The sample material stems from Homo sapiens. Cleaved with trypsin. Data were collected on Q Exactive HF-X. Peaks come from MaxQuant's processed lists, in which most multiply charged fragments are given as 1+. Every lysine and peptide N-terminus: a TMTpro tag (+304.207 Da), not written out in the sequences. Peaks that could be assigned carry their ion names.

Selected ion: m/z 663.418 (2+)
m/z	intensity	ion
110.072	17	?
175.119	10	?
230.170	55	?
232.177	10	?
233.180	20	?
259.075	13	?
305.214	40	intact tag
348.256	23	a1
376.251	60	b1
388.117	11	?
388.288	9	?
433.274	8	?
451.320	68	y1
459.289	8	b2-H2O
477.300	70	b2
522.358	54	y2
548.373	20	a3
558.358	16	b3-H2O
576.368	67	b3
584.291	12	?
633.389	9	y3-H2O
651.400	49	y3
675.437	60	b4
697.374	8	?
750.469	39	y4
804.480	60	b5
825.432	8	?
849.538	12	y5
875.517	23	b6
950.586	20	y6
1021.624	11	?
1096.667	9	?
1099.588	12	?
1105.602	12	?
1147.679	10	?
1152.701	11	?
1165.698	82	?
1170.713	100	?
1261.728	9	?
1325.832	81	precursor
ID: ATVVEAK (confident)
Modified residues: only the fixed ones
Theoretical neutral mass: 1324.8211 Da
Explained intensity: 64%
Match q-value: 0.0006
From protein: Very long-chain specific acyl-CoA dehydrogenase, mitochondrial (ACADVL, P49748)
Neutral mass: 1324.821 Da
Termini: one end was not made by the enzyme
Order not shown by the fragments: none